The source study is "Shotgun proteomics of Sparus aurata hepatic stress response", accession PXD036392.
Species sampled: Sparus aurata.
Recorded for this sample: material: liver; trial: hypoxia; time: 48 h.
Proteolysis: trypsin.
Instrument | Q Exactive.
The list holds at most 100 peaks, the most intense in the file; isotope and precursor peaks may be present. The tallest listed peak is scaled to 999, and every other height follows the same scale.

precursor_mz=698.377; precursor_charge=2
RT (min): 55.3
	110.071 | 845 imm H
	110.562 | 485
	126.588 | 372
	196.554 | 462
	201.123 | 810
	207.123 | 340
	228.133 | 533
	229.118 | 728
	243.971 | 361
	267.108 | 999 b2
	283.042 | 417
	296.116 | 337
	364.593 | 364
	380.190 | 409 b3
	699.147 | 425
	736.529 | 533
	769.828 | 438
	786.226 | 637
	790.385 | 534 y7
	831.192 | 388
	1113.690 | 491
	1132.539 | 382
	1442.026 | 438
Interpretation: HEILLISAEQDK - fairly confident
Molecular formula: C61H102N16O21
Explained intensity: 24%
Backbone bonds with an ion: 3 of 11
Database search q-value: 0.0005